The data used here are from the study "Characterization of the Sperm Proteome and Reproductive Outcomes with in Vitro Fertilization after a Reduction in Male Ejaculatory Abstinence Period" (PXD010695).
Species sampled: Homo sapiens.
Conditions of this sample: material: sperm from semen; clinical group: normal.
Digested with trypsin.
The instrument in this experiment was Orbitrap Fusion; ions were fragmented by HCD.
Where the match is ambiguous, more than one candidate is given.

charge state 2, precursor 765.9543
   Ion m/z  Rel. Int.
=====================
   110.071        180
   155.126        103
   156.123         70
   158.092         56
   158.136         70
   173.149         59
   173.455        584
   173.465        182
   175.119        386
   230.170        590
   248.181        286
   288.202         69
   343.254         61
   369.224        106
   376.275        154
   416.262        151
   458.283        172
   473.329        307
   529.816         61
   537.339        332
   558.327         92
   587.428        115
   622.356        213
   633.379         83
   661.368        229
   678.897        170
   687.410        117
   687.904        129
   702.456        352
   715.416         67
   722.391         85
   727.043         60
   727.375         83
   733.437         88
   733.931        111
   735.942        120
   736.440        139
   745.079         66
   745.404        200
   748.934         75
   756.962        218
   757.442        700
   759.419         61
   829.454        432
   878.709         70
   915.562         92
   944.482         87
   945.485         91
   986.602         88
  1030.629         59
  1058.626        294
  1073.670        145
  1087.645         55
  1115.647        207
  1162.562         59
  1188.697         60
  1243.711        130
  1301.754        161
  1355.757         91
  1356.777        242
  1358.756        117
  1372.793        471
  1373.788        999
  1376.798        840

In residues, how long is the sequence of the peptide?
Its length is 9 residues.

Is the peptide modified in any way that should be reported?
Yes, as follows: a TMT 6/10/11-plex tag on the N-terminus and a TMT 6/10/11-plex tag on K1.

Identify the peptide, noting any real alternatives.
1. [+229.1629]-K[+229.1629]DNVAEQLR - 99%

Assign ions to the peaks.
175.12 is y1 | 288.20 is y2 | 416.26 is y3 | 715.42 is y6 | 829.45 is y7 | 944.48 is y8 | 587.43 is b1 | 702.46 is b2 | 915.56 is b4 | 458.28 is b4^2+ | 986.60 is b5 | 1115.65 is b6 | 558.33 is b6^2+ | 1243.71 is b7 | 622.36 is b7^2+ | 1356.78 is b8 | 678.90 is b8^2+ | 158.09 is y1-NH3 | 1087.65 is a6 | 757.44 is parent-NH3^2+ | 230.17 is whole tag | 945.49 is y8 M+1

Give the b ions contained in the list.
b1, b2, b4, b5, b6, b7 and b8.

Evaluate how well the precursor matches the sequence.
Calculated m/z: 765.9538; error: +0.6 ppm.

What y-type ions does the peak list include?
y1, y2, y3, y6, y7 and y8.

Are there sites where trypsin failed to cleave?
1 skipped, after K1.